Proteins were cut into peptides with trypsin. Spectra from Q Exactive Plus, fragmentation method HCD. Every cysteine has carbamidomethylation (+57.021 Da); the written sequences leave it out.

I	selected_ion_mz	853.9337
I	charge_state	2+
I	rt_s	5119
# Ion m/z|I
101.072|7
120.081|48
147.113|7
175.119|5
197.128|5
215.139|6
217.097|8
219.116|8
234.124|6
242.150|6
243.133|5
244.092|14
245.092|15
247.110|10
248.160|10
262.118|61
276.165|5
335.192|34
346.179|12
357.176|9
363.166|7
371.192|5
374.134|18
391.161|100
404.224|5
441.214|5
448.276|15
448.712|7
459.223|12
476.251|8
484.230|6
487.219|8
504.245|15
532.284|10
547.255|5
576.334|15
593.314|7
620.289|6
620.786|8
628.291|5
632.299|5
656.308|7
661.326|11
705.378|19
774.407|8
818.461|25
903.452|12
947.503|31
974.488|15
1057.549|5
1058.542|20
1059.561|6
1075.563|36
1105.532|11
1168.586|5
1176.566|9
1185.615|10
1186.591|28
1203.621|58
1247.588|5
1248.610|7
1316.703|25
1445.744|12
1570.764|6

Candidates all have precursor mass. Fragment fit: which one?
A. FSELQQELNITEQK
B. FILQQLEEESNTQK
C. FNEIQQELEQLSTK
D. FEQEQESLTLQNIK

Answer: C
The b and y ions that match come to 1 for A, 1 for B, 16 for C and 1 for D.

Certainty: confident, 99%
Peak labels: 147.113 = y1; 248.160 = y2; 335.192 = y3; 448.276 = y4; 576.334 = y5; 705.378 = y6; 818.461 = y7; 947.503 = y8; 1075.563 = y9; 1203.621 = y10; 1316.703 = y11; 1445.744 = y12; 262.118 = b2; 391.161 = b3; 504.245 = b4; 632.299 = b5; 1057.549 = y9-18; 1058.542 = y9-17; 1185.615 = y10-18; 1186.591 = y10-17; 593.314 = y10-18^2; 245.092 = b2-17; 374.134 = b3-17; 487.219 = b4-17; 234.124 = a2; 363.166 = a3; 476.251 = a4; 215.139 = int. EI-28; 242.150 = int. IQ; 243.133 = int. EI; 244.092 = int. NE; 357.176 = int. NEI; 371.192 = int. EIQ; 101.072 = Q immonium; 120.081 = F immonium